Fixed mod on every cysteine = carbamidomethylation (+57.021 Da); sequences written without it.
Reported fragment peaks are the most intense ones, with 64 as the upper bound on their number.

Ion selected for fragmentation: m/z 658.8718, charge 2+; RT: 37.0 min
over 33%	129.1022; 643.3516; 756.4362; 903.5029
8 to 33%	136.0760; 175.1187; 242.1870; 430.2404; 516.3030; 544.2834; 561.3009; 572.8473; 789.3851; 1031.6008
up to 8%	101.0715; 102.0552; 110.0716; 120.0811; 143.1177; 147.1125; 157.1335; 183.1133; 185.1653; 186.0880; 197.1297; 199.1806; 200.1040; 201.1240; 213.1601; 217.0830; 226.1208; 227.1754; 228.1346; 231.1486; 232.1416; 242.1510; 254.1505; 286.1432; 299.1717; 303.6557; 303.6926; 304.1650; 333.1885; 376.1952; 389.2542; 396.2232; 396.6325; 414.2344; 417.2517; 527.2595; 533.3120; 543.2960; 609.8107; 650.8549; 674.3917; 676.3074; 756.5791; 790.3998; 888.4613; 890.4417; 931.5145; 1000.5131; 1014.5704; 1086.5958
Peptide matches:
* GDIKFLVNPTGR, very strong, 99%
Elemental formula: C59H97N17O17
Theoretical neutral mass: 1315.7248 Da
Mass error: +3.2 ppm
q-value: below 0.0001
Precursor neutral mass: 1315.729 Da
Residues the ladder does not order: G1-D2
Interpreted peaks:
903.5029: y8
756.4362: y7
643.3516: y6
544.2834: y5
516.3030: y9^2
430.2404: y4
175.1187: y1
561.3009: b5
1031.6008: y9
242.1870: internal IK
572.8473: y10^2
120.0811: imm(F)
674.3917: b6
185.1653: internal LV-CO
389.2542: internal IKF
1014.5704: y9-NH3
333.1885: y3
232.1416: y2
414.2344: b4
396.2232: b4-H2O
286.1432: b3
213.1601: internal LV
527.2595: y5-NH3

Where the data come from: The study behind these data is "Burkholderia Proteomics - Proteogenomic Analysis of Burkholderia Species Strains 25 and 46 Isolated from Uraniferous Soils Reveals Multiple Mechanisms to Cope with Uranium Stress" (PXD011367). Material from Burkholderia sp. H5.7(2011) was analysed. Sample details: strain: SRS-46; genome: SAMN08567954; material: cells; treatment: uranyl nitrate; dose: 1000 µM uranium; time: 1 day; medium: 4 M medium with 0.04% yeast extract. Digestion: trypsin. The instrument was Q Exactive.